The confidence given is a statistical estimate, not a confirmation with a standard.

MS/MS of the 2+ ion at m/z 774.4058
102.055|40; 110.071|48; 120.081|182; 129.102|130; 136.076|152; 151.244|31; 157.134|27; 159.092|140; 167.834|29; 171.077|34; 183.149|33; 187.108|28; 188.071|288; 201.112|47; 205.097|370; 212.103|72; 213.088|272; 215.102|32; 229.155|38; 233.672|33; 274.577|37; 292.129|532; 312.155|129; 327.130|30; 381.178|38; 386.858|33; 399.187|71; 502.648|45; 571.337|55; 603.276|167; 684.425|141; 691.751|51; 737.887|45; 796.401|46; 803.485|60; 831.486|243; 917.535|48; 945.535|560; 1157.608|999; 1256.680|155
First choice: VMRLALFNPDVSW, firm, 99%
PTMs: none; Precursor mass error: +0.3 ppm; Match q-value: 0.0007; Protein match: Cytochrome c oxidase subunit NDUFA4 (Ndufa4, Q62425); Residues: 33-45; Measured neutral mass: 1546.797 Da; Order not shown by the fragments: V1-A5, P9-D10
Ion assignments: 120.081 (immonium F), 159.092 (immonium W), 187.108 (VS internal), 205.097 (y1), 212.103 (NP internal), 213.088 (PD internal), 215.102 (DV internal), 292.129 (y2), 312.155 (PDV internal), 327.130 (NPD internal), 399.187 (PDVS internal), 571.337 (b5), 603.276 (y5), 684.425 (b6), 831.486 (b7), 917.535 (a8), 945.535 (b8), 1157.608 (b10), 1256.680 (b11)

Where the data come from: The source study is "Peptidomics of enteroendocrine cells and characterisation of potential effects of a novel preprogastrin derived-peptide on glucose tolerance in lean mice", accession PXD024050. Species sampled: Mus musculus. Sample preparation did not include digestion with a protease. Measured on Q Exactive.